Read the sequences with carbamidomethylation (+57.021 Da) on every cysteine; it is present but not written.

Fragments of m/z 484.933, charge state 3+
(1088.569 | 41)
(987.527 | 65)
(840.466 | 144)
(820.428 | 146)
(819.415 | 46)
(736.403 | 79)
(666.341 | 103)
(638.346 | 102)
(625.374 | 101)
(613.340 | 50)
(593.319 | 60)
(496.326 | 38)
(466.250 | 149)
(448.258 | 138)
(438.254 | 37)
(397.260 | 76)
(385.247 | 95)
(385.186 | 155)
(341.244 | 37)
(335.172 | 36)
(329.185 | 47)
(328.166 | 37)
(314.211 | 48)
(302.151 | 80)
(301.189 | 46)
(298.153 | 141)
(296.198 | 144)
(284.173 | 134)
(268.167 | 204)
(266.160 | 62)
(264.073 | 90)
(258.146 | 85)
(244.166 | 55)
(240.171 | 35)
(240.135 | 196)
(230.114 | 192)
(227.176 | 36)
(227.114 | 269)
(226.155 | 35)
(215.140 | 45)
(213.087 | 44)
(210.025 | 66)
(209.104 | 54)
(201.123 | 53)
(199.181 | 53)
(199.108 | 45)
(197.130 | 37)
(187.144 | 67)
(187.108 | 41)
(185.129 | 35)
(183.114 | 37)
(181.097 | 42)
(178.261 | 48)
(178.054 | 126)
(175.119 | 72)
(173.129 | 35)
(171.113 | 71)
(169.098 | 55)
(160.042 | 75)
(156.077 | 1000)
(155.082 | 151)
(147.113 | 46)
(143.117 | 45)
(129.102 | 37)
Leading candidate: PGLPTFSQEVLHK [almost certain]
Calculated mass: 1451.7773 Da; Residues whose order the peaks leave open: P1-G2, S7-Q8
Peak annotations:
mz,ion
147.113,y1
284.173,y2
397.260,y3
496.326,y4
625.374,y5
840.466,y7
987.527,y8
1088.569,y9
593.319,y10^2
155.082,b2
268.167,b3
613.340,b6
129.102,y1-H2O
266.160,y2-H2O
736.403,y6-NH3
448.258,b5-H2O
240.171,a3

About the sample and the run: Material from Mus musculus was analysed. Sample conditions: strain: EGFP-SSC cell line; material: spermatogonial stem cell lysate; treatment: H3K9me2 peptide bait; time: 48 h differentiation co-culture; extract: biotin-streptavidin peptide pull-down, on-bead digest. The proteins had been digested by trypsin. Acquired on Orbitrap Fusion Lumos. Processing: isotope clusters collapsed and converted to charge 1; other peaks left as measured.